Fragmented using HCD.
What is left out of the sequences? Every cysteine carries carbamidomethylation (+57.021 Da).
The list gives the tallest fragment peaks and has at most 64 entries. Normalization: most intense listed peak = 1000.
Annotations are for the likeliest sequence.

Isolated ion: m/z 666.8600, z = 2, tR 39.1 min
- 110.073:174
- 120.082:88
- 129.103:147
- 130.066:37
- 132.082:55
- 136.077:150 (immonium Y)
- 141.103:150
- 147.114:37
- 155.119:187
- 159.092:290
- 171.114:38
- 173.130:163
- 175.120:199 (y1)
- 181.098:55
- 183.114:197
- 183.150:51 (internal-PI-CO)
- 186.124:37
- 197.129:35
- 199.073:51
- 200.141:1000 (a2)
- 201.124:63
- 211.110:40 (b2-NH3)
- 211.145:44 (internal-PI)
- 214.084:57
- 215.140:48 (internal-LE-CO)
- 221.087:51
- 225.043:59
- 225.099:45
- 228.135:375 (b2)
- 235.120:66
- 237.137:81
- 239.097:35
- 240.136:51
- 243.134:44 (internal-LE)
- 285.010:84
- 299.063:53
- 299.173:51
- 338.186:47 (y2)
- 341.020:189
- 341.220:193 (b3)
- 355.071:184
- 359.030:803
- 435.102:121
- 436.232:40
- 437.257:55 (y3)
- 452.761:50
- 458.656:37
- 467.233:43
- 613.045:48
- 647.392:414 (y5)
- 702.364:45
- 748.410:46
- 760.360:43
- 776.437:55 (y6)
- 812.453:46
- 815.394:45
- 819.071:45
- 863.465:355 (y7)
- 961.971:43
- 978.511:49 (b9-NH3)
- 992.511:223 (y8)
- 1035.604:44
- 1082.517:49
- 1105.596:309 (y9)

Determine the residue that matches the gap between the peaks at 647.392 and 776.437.
Peak-to-peak difference 129.045; matches glutamate (E), residue mass 129.043.

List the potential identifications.
NILESEPIVYR (prob. 90%)

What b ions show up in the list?
b2 and b3.